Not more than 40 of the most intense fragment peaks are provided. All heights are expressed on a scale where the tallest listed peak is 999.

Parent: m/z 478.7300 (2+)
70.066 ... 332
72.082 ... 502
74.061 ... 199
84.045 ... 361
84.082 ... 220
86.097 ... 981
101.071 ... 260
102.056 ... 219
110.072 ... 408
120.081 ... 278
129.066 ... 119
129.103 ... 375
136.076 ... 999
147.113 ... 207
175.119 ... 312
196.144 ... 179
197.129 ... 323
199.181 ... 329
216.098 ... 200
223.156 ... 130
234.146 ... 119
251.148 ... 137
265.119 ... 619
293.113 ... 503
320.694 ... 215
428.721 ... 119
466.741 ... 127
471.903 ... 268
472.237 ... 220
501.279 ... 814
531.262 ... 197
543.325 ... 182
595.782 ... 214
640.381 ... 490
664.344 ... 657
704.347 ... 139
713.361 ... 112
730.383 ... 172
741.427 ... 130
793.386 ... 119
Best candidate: YEYPTQR [98%]
Modifications: none | Calculated mass: 955.4399 Da | Precursor mass error: +5.7 ppm | Matched intensity: 43% | Bond coverage: 4 of 6 | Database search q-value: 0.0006 | Taxon: Mus musculus | Measured neutral mass: 955.445 Da | Order not fixed by the main ion series: P4-Q6
Annotated peaks: 70.066 imm(P), 74.061 imm(T), 84.045 imm(E-H2O), 101.071 imm(Q), 102.056 imm(E), 136.076 imm(Y), 175.119 y1, 265.119 a2, 293.113 b2, 501.279 y4, 664.344 y5, 793.386 y6

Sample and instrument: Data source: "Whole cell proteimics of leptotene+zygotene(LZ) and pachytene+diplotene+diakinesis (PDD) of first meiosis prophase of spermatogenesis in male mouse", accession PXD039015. The sample was prepared from Mus musculus. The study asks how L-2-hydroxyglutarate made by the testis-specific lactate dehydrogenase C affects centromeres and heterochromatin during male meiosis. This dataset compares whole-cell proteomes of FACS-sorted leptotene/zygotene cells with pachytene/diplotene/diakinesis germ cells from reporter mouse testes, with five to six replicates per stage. The digestion used trypsin. Acquisition details: instrument Q Exactive Plus, fragmentation HCD.